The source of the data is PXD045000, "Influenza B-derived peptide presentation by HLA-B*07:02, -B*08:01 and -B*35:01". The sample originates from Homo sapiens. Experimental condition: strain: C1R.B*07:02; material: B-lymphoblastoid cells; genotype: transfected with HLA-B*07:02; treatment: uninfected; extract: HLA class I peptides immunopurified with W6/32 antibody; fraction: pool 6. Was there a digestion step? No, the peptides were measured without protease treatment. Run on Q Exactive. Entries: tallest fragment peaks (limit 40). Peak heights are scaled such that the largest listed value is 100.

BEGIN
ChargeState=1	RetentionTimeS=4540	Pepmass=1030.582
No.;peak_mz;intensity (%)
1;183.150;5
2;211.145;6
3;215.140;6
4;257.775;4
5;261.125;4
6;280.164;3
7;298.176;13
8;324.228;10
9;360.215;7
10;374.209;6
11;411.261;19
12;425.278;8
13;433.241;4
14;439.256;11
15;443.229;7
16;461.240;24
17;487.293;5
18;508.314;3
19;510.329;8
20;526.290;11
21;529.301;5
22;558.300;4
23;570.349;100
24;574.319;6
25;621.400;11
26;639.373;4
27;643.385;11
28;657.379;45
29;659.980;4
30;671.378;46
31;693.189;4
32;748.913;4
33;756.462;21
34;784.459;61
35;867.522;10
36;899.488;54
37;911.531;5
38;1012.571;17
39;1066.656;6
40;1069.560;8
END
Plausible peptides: {"YPISPIIDL": 0.99}
Modifications: none
Elemental formula: C50H79N9O14
Calculated monoisotopic mass: 1029.5746 Da
Matched intensity: 85%
Cleavages seen: 8 of 8
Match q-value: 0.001
Taxon: Homo sapiens
Precursor neutral mass: 1029.575 Da
Order not shown by the fragments: none
Assignments:
| m/z | ion |
|---|---|
| 183.150 | internal-PI-CO |
| 211.145 | internal-PI |
| 261.125 | b2 |
| 280.164 | internal-PIS-H2O |
| 298.176 | internal-PIS |
| 324.228 | internal-PII |
| 360.215 | y3 |
| 374.209 | b3 |
| 411.261 | internal-ISPI |
| 439.256 | internal-PIID |
| 443.229 | b4-H2O |
| 461.240 | b4 |
| 508.314 | internal-PISPI |
| 558.300 | b5 |
| 570.349 | y5 |
| 621.400 | internal-PISPII |
| 639.373 | y6-H2O |
| 643.385 | a6 |
| 657.379 | y6 |
| 671.378 | b6 |
| 756.462 | a7 |
| 784.459 | b7 |
| 867.522 | y8 |
| 899.488 | b8 |
| 1012.571 | parent-H2O |